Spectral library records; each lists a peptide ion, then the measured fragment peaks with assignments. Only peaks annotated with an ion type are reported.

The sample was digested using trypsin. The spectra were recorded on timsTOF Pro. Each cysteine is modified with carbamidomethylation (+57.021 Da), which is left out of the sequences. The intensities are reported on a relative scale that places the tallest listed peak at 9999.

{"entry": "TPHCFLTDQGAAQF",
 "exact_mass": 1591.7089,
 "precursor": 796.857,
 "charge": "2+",
 "mz": [276.131, 277.116, 348.153, 365.178, 550.740, 558.242, 570.246, 570.734, 579.250, 605.760, 606.261, 614.769, 641.281, 641.780, 650.283, 655.291, 714.311, 756.343, 972.415, 1100.462, 1228.529, 1299.556],
 "intensity": [5152, 4550, 1522, 1903, 5629, 1750, 4838, 2374, 9185, 2846, 4566, 9999, 1742, 2016, 5683, 2405, 4323, 3644, 3242, 5656, 5449, 4201],
 "label": ["y2-H2O", "y2-NH3", "y3-NH3", "y3", "b9²⁺", "int. HCFL", "b10-H2O²⁺", "b10-NH3²⁺", "b10²⁺", "b11-H2O²⁺", "b11-NH3²⁺", "b11²⁺", "b12-H2O²⁺", "b12-H2O²⁺ isotope", "b12²⁺", "int. PHCFL", "b13²⁺", "b6", "b8", "b9", "b11", "b12"]}
P(correct): 0.99

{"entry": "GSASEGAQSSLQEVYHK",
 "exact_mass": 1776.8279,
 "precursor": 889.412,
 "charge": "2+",
 "mz": [284.167, 303.126, 386.164, 414.156, 432.166, 447.230, 471.172, 532.229, 542.213, 546.298, 560.224, 657.321, 660.290, 670.269, 673.832, 674.334, 675.335, 688.282, 729.344, 738.352, 757.304, 775.314, 781.867, 782.370, 786.376, 803.395, 817.384, 880.406, 880.903, 916.476, 957.413, 1003.511, 1090.539, 1103.471, 1201.569, 1202.574, 1218.594, 1289.634, 1331.594, 1346.652],
 "intensity": [1586, 749, 1158, 3538, 1273, 8431, 1836, 841, 3760, 5730, 4840, 841, 985, 2815, 3247, 3381, 7020, 4350, 1325, 2523, 1106, 3867, 2883, 4742, 1501, 4041, 3121, 4737, 9999, 2553, 1707, 5594, 8851, 1158, 774, 1149, 4696, 962, 692, 4724],
 "label": ["y2", "b4", "int. EGAQ", "b5-H2O", "b5", "y3", "b6-H2O", "a7", "b7-H2O", "y4", "b7", "y5-H2O", "a8", "b8-H2O", "y12²⁺", "y12²⁺ isotope", "y5", "b8", "y13-H2O²⁺", "y13²⁺", "b9-H2O", "b9", "y14²⁺", "y14²⁺ isotope", "y6-NH3", "y6", "y15²⁺", "prec-H2O²⁺", "prec-NH3²⁺", "y7", "b11-H2O", "y8", "y9", "b12", "y10-NH3", "y10-NH3 isotope", "y10", "y11", "b14", "y12"]}
P(correct): 0.99